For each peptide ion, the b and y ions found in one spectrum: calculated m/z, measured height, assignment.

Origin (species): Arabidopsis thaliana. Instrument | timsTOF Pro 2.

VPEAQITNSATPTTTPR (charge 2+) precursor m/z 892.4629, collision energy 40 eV
1387.718 [548] "y13", 1259.659 [307] "y12", 1146.575 [615] "y11",
1112.558 [277] "b11", 931.484 [471] "y9", 853.441 [589] "b8",
773.415 [210] "y7", 739.398 [630] "b7", 672.367 [758] "y6",
638.351 [999] "b6", 525.267 [645] "b5", 397.208 [563] "b4",
373.219 [763] "y3", 326.171 [466] "b3", 272.172 [794] "y2"

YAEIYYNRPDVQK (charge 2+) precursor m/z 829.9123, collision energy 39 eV
1424.717 [236] "y11", 1295.674 [448] "y10", 1285.585 [533] "b10",
1182.590 [133] "y9", 1073.505 [164] "b8", 1019.527 [424] "y8",
856.464 [999] "y7", 586.320 [502] "y5", 364.150 [533] "b3"

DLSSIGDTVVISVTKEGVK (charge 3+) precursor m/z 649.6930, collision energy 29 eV
1158.709 [496] "y11", 1059.641 [535] "y10", 859.980 [342] "y17++",
847.488 [754] "y8", 816.464 [999] "y16++", 716.406 [883] "y14++",
661.388 [735] "y6", 573.288 [535] "b6", 316.150 [915] "b3",
303.203 [864] "y3"

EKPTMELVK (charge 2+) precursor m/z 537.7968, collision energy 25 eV
817.449 [999] "y7", 720.396 [258] "y6", 716.328 [315] "b6",
619.348 [438] "y5", 488.308 [418] "y4"

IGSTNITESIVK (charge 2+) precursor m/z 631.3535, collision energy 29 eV
1148.616 [192] "y11", 1091.594 [264] "y10", 1004.562 [176] "y9",
903.515 [415] "y8", 903.442 [251] "b9", 816.410 [141] "b8",
789.472 [650] "y7", 676.388 [999] "y6", 586.320 [176] "b6",
575.340 [355] "y5", 446.297 [308] "y4", 246.181 [512] "y2"

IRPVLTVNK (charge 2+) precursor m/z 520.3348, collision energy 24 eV
893.557 [300] "b8", 779.514 [527] "b7", 770.477 [455] "y7",
680.445 [488] "b6", 579.398 [483] "b5", 466.314 [477] "b4",
461.272 [733] "y4", 270.192 [999] "b2"

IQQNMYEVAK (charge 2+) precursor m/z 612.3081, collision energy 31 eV
1110.525 [999] "y9", 982.466 [949] "y8", 854.408 [949] "y7",
740.365 [475] "y6", 609.324 [958] "y5", 446.261 [724] "y4",
370.208 [907] "b3", 317.218 [266] "y3"

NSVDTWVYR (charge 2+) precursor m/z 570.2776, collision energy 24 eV
938.473 [999] "y7", 839.405 [633] "y6", 724.378 [415] "y5",
623.330 [626] "y4", 301.151 [500] "b3"